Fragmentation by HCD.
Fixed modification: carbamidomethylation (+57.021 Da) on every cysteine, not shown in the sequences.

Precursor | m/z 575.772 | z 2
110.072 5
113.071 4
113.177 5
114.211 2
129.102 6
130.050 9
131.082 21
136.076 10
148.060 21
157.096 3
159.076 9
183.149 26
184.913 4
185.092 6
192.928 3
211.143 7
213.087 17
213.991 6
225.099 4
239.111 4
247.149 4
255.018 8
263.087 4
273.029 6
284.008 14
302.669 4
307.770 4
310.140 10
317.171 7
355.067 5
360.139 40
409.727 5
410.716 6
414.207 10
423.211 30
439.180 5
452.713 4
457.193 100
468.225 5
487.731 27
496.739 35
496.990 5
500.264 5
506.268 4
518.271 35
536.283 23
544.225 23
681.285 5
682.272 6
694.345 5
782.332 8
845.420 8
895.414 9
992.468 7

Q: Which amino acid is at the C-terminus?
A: Glutamate, symbol E.

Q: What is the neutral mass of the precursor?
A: Taking the proton mass 1.00728 off the m/z and then multiplying by 2 gives 1149.529 Da.

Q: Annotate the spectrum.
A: 148.060 y1, 263.087 y2, 360.139 y3, 457.193 y4, 544.225 y5, 681.285 y6, 782.332 y7, 895.414 y8, 992.468 y9, 496.739 y9^2, 159.076 b2, 694.345 b7, 130.050 y1-18, 439.180 y4-18, 487.731 y9-18^2, 131.082 a2, 157.096 internal-SP-28, 183.149 internal-PL-28, 185.092 internal-SP, 211.143 internal-PL, 213.087 internal-PD, 225.099 internal-HS, 310.140 internal-PPD, 536.283 internal-PLTHS, 110.072 H immonium

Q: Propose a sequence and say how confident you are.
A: ASPLTHSPPDE
Assignment confidence: near certain, 99%

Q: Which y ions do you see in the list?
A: y1, y2, y3, y4, y5, y6, y7, y8 and y9.

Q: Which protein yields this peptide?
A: Protein canopy homolog 3 (CNPY3, Q9BT09), residues 267 to 277.

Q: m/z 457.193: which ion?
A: The peak at m/z 457.193 is y4: the last 4 residues (PPDE), charge 1+.